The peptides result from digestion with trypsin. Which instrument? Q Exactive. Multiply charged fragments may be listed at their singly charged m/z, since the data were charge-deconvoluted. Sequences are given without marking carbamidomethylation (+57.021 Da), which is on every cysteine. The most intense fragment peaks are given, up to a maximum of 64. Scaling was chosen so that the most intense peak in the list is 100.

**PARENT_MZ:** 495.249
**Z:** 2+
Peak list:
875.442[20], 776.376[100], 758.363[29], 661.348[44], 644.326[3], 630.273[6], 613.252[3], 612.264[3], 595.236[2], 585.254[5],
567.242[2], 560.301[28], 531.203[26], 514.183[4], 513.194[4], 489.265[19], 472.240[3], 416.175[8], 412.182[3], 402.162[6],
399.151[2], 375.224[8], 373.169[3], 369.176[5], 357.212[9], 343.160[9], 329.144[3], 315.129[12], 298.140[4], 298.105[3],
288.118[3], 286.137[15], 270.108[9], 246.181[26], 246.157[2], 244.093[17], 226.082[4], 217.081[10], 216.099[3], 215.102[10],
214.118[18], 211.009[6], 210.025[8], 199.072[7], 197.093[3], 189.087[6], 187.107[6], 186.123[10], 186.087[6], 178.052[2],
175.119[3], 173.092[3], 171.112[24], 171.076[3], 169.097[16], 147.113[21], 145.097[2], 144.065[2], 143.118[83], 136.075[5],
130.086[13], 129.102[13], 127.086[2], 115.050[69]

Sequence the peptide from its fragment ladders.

Charge 2+ and m/z 495.249 put the neutral mass of the precursor at 988.483 Da.

For the y series, read from the C-terminus and start from water plus a proton (19.018):
y1 147.113: +128.095 = K
y2 246.181: +99.068 = V
y3 375.224: +129.043 = E
y4 489.265: +114.041 = N
y5 560.301: +71.036 = A
y6 661.348: +101.047 = T
y7 776.376: +115.028 = D
y8 875.442: +99.066 = V
Delta mass, final y ion to intact peptide (MH+): 114.05 = tentatively N, or G + G

b series, N-terminal residue first, counted from a proton (1.007):
b(n) 115.050: +114.043 = tentatively N, or G + G
b(n) 214.118: +99.068 = V
b(n) 329.144: +115.026 = D

Partial sequence: {114.043}VDTANEVK.

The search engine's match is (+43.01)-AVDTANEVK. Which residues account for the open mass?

114.043 = (+43.01)-A (calculated 114.043)
Peptide mass: 988.483 Da (calculated).

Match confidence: 85%
What each peak is:
y1 147.113
y2 246.181
y3 375.224
y4 489.265
y5 560.301
y6 661.348
y7 776.376
y8 875.442
b1 115.050
b2 214.118
b3 329.144
y1-H2O 129.102
y1-NH3 130.086
y3-H2O 357.212
y4-NH3 472.240
y6-NH3 644.326
y7-H2O 758.363
b4-H2O 412.182
a2 186.123
int(TA-CO) 145.097
int(TA) 173.092
int(AN) 186.087
int(VD-CO) 187.107
int(DT-CO) 189.087
int(DT-H2O) 199.072
int(VD) 215.102
int(NE-CO) 216.099
int(DT) 217.081
int(NE-H2O) 226.082
int(NE) 244.093
int(DTA-H2O) 270.108
int(DTA) 288.118
int(ANE) 315.129
int(NEV) 343.160
int(DTAN) 402.162
int(TANE) 416.175